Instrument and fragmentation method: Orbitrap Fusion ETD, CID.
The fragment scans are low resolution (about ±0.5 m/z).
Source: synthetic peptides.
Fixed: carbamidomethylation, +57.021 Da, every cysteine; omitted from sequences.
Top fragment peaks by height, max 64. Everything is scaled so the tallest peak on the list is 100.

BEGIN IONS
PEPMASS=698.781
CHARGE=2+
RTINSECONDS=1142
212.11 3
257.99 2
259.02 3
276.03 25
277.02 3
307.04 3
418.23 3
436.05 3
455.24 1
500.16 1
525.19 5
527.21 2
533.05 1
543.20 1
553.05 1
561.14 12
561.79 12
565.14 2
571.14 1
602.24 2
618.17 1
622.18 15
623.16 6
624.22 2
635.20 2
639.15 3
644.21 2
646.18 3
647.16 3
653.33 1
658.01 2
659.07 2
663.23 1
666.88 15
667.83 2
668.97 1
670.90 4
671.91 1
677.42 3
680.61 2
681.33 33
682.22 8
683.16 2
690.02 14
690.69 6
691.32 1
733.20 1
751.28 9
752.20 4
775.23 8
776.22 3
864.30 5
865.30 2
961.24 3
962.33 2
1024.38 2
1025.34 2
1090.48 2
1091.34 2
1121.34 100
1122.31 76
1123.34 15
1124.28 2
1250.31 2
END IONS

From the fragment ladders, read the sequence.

The precursor ion (m/z 698.781, charge 2+) has a neutral mass of 1395.547 Da.

y series, C-terminal end first, starting from the mass of water plus a proton (19.018):
y2 307.04: +288.02 = a gap (could be C(+57.02) + K/Q, in either order)
y3 436.05: +129.01 = E
y4 565.14: +129.09 = E
y5 622.18: +57.04 = G
y6 751.28: +129.10 = E
y7 864.30: +113.02 = L/I
y8 1024.38: +160.08 = C(+57.02)
y9 1121.34: +96.96 = P
Beyond the last y ion, up to the whole peptide (MH+): 275.21 = a gap (could be C(+57.02) + D, or F + K/Q, or K/Q + M(+15.99), in either order)

Reading the b ions from the N-terminus, with a proton (1.007) as the start:
b2 276.03: +275.02 = a gap (could be C(+57.02) + D, or F + K/Q, or K/Q + M(+15.99), in either order)
b? 646.18: +370.15 = a stretch of undetermined residues
b? 775.23: +129.05 = E
b? 961.24: +186.01 = a gap (could be W, or A + D, or E + G, or S + V, in either order)
b? 1090.48: +129.24 = E
b? 1250.31: +159.83 = C(+57.02)
Step from the last b ion to MH+ less water: 128.23 = K/Q

Result: [275.02 Da]PCLEGEEC(K/Q), incomplete where a mass is shown. L = Leu or Ile.

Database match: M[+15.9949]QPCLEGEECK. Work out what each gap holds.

M[+15.9949]Q weighs 275.094, for the gap of 275.02.
The whole peptide comes to 1395.547 Da, against 1395.547 measured.

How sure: 0.99
Interpreted peaks: 307.04 -> y2, 436.05 -> y3, 565.14 -> y4, 622.18 -> y5, 751.28 -> y6, 864.30 -> y7, 1024.38 -> y8, 1121.34 -> y9, 561.14 -> y9^2+, 276.03 -> b2, 646.18 -> b5, 775.23 -> b6, 961.24 -> b8, 1090.48 -> b9, 1250.31 -> b10, 418.23 -> y3-H2O, 259.02 -> b2-NH3, 690.02 -> parent-H2O^2+, 623.16 -> y5 13C, 752.20 -> y6 13C, 776.22 -> b6 13C, 865.30 -> y7 13C, 962.33 -> b8 13C, 1091.34 -> b9 13C, 1122.31 -> y9 13C